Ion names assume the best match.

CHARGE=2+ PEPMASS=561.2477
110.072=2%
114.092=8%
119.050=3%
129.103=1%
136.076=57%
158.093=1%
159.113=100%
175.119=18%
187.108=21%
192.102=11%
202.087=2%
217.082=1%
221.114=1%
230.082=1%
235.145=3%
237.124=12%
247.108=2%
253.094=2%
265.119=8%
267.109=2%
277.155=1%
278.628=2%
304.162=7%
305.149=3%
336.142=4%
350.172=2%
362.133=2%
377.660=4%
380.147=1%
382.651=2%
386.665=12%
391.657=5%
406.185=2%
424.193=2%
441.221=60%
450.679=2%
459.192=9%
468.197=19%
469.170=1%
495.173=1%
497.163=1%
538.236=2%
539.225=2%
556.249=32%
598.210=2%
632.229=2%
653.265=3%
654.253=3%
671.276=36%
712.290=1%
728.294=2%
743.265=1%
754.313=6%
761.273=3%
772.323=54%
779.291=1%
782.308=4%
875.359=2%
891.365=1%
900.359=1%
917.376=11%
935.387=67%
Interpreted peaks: immonium H = 110.072 | immonium Y = 136.076 | y1-NH3 = 158.093 | a2 = 159.113 | y1 = 175.119 | b2 = 187.108 | TD internal = 217.082 | YT-CO internal = 237.124 | YT-H2O internal = 247.108 | DH internal = 253.094 | YT internal = 265.119 | HE internal = 267.109 | y4(2+) = 278.628 | y2 = 304.162 | y5(2+) = 336.142 | b3 = 350.172 | YTD-H2O internal = 362.133 | y6-H2O(2+) = 377.660 | YTD internal = 380.147 | y6(2+) = 386.665 | y3-NH3 = 424.193 | y3 = 441.221 | y7-H2O(2+) = 459.192 | y7(2+) = 468.197 | TDDH internal = 469.170 | YTDD internal = 495.173 | DDHE internal = 497.163 | y4-H2O = 538.236 | y4-NH3 = 539.225 | y4 = 556.249 | y5-H2O = 653.265 | y5-NH3 = 654.253 | y5 = 671.276 | y6-H2O = 754.313 | y6 = 772.323 | y7-H2O = 917.376 | y7 = 935.387
ID: SVYTDDHER (prob. 0.99)
PTMs: none
Chemical formula: C46H68N14O19
Monoisotopic mass: 1120.4785 Da
Mass error: +2.1 ppm
Measured neutral mass: 1120.481 Da
Residues the ladder does not order: S1-V2

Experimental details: Material from Homo sapiens was analysed. Fragmentation technique: HCD.